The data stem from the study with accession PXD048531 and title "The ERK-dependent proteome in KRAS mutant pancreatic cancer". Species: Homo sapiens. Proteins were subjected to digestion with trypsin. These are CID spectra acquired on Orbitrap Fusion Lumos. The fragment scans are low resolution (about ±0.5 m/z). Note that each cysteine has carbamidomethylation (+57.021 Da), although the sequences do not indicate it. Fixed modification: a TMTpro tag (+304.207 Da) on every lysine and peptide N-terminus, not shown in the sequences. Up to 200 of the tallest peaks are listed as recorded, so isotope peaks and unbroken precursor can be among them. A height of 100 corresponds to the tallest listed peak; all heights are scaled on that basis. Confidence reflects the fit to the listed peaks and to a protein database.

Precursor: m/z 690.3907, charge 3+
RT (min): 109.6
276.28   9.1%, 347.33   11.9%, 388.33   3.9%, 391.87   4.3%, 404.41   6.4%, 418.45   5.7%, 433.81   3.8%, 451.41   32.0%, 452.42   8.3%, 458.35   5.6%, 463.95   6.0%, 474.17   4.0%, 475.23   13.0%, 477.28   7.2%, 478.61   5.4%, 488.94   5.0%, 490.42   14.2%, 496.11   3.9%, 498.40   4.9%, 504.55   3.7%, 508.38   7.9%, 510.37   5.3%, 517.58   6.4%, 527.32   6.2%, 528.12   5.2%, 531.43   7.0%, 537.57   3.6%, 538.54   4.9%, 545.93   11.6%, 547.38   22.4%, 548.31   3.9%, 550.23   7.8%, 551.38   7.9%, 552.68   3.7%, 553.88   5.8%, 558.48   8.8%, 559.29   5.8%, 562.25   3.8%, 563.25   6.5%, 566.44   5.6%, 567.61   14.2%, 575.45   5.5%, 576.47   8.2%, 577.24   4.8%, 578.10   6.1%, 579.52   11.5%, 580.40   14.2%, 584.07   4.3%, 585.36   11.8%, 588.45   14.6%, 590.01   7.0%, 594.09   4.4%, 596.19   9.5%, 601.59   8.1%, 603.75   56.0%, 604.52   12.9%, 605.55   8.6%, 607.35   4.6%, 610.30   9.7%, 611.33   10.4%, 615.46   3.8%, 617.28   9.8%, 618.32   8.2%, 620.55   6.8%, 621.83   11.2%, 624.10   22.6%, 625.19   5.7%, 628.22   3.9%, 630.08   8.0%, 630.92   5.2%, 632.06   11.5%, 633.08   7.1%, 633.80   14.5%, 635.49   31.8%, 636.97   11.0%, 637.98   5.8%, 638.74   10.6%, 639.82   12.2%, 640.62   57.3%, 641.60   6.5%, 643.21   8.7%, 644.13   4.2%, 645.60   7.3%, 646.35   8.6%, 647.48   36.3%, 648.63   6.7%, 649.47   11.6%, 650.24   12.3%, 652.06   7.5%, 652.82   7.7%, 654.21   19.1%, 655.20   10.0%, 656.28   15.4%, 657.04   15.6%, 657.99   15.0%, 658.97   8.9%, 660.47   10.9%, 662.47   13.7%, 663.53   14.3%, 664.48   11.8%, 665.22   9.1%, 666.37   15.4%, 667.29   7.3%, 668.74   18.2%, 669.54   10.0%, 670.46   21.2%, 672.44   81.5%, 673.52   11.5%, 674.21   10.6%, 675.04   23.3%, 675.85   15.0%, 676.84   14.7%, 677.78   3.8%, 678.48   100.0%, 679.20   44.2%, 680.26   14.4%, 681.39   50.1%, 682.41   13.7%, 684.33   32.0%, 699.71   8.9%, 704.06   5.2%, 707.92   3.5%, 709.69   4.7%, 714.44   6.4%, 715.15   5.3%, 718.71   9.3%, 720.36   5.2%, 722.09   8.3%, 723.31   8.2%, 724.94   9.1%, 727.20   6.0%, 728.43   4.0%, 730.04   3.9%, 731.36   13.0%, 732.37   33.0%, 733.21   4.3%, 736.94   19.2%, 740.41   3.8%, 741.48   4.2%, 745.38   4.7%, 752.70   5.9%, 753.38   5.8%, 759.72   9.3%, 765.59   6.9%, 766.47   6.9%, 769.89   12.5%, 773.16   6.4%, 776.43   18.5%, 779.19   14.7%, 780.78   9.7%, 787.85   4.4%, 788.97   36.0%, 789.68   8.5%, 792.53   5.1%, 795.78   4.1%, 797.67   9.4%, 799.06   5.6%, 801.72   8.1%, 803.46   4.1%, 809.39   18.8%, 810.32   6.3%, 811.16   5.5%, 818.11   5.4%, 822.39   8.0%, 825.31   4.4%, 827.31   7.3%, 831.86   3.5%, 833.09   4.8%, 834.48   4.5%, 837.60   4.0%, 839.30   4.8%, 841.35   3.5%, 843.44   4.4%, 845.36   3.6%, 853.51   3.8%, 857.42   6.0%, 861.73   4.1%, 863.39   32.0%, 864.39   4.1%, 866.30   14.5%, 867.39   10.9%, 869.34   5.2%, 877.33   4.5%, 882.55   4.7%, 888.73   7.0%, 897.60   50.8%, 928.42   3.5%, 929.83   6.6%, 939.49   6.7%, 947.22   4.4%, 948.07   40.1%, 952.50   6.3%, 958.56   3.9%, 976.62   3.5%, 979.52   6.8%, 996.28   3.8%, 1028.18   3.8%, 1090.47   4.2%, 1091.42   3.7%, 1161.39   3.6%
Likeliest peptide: VFDSLLNLSSTLQATR
How sure: probable
Modified residues: only the fixed ones
Elemental formula: C85[13C]7H154N22[15N]2O29
Calculated monoisotopic mass: 2068.1489 Da
Mass error: +0.7 ppm
Backbone bonds with an ion: 12 of 15
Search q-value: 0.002
Species: Homo sapiens
Neutral mass: 2068.150 Da
Stretches of unproven order: V1-F2, S10-T11
Peak labels:
276.28 → y2
347.33 → y3
475.23 → y4
545.93 → y10++
551.38 → b2
588.45 → y5
603.75 → b8++
647.48 → b9++
666.37 → b3
667.29 → b3 isotope
684.33 → p-H2O+++
732.37 → b11-H2O++
753.38 → b4
776.43 → y7
788.97 → b12-H2O++
863.39 → y8
864.39 → y8 isotope
897.60 → b14++
948.07 → b15++
976.62 → y9
979.52 → b6